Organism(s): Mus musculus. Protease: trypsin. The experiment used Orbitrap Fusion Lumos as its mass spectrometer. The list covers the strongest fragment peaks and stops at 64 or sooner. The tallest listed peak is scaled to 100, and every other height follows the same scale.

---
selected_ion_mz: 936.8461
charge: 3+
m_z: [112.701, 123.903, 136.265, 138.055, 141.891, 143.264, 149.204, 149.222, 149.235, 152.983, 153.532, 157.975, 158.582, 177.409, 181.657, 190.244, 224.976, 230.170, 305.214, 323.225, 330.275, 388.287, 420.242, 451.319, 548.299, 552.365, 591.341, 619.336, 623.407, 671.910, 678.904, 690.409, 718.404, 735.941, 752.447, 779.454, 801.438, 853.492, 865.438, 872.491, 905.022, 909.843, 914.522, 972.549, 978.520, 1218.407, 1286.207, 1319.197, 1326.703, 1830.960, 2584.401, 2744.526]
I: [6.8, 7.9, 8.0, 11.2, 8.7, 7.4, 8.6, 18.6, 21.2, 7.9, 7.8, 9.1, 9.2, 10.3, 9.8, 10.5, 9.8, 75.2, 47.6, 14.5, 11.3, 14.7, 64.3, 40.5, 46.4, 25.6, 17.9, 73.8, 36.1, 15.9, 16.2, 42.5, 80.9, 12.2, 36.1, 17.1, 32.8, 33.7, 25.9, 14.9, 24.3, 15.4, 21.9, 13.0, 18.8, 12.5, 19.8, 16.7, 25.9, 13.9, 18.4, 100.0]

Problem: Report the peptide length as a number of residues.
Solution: 19 amino acid residues.

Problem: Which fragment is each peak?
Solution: b4 = 718.404; b3 = 619.336; b1 = 420.242; cleaved tag = 305.214; b2 = 548.299; a4 = 690.409; y1 = 451.319; y3 = 623.407; y4 = 752.447; y5 = 853.492; b5-CH4SO = 801.438; b5 = 865.438; y2 = 552.365; b6-CH4SO = 914.522; b6 = 978.520; a3 = 591.341; y10^2+ = 779.454; y7^2+ = 671.910; y12^2+ = 872.491; y14^2+ = 972.549; y9^2+ = 735.941

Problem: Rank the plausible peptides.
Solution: [TMTpro]-DQAVM[Oxidation]ISGESGAGK[TMTpro]TEATK[TMTpro] - 0.99

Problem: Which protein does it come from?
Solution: Unconventional myosin-Ic (Myo1c, Q9WTI7), residues 133 to 151.

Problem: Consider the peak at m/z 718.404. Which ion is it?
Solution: The m/z 718.404 peak is b4, meaning the first 4 residues (DQAV), charge 1+.

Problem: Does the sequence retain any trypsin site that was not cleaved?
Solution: The chain stayed uncut after K14, which makes 1.